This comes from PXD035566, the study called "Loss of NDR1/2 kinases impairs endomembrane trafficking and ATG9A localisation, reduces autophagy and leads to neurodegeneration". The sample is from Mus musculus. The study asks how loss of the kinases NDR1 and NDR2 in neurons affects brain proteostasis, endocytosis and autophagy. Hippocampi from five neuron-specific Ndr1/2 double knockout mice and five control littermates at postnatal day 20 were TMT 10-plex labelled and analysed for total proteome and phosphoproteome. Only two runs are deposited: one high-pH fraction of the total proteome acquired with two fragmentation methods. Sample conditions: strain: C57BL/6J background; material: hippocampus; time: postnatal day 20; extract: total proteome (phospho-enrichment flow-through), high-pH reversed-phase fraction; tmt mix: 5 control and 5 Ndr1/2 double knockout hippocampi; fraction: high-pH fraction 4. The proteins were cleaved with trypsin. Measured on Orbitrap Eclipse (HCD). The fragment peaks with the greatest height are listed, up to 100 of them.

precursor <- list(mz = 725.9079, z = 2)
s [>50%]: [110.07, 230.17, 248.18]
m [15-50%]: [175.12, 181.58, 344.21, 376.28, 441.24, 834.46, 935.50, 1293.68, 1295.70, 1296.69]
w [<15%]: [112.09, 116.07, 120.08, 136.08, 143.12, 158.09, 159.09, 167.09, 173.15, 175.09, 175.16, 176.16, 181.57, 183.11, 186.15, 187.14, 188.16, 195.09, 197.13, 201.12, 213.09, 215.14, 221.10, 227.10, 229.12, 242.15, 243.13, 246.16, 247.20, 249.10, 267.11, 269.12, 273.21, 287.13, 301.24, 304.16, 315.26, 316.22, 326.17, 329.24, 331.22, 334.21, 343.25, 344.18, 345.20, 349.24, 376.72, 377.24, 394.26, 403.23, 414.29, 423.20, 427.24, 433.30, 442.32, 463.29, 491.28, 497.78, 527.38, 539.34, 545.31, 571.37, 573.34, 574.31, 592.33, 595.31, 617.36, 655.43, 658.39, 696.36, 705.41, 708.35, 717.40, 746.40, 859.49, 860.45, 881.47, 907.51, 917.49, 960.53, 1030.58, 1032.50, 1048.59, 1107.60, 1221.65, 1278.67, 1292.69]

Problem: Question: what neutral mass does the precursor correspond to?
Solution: The neutral mass is 1449.801 Da, from (m/z − 1.00728) × 2.

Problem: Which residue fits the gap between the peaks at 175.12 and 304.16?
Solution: Observed difference: 129.04. Matching residue: glutamate (E). Residue mass: 129.04.

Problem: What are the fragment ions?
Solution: {"y_1": 175.12, "y_2": 304.16, "y_3": 403.23, "y_5": 617.36, "y_6": 746.40, "y_7": 859.49, "y_8": 960.53, "y_9": 1107.60, "b_1": 344.21, "b_2": 491.28, "b_3": 592.33, "b_4": 705.41, "b_5": 834.46, "b_6": 935.50, "b_7": 1048.59, "y_1-NH3": 158.09, "y_2-NH3": 287.13, "y_9-H2O 2+": 545.31, "b_3-H2O": 574.31, "b_6-H2O": 917.49, "b_7-H2O": 1030.58, "a_1": 316.22, "a_2": 463.29, "a_6": 907.51, "precursor-NH3 2+": 717.40, "int. TLE-H2O": 326.17, "int. TLE": 344.18, "imm R-NH3": 112.09, "imm F": 120.08, "intact tag": 230.17}

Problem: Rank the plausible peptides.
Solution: (tmt)-NFTLETIVER [99%]

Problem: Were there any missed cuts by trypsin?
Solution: None present.

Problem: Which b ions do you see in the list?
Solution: b1, b2, b3, b4, b5, b6 and b7.